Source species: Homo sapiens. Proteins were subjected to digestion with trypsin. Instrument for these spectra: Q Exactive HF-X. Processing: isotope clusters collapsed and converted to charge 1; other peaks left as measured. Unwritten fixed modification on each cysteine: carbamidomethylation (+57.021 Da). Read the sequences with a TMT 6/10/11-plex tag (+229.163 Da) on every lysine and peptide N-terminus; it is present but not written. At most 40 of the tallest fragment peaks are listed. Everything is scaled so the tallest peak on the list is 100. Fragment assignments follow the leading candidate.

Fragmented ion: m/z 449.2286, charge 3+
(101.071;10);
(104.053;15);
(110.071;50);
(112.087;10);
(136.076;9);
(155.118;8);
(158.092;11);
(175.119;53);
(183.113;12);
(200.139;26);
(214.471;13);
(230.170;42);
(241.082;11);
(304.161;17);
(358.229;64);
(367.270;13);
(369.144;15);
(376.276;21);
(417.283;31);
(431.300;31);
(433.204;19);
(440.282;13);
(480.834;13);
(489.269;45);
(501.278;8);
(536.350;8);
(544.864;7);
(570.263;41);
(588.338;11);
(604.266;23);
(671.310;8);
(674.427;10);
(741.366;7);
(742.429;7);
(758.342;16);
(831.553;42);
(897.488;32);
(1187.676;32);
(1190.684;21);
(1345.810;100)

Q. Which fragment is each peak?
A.
175.119 y1
304.161 y2
433.204 y3
570.263 y4
671.310 y5
758.342 y6
358.229 b1
489.269 b2
588.338 b3
158.092 y1-NH3
101.071 immonium Q
104.053 immonium M
110.071 immonium H
112.087 immonium R-NH3
230.170 cleaved tag

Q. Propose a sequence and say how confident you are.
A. QMVSTHEER
Posterior probability: 99%
Close rivals: none

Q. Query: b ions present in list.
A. b1, b2 and b3.

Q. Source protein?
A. CWF19-like protein 2 (CWF19L2, Q2TBE0), residues 577 to 585.

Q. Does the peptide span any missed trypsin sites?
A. It has none.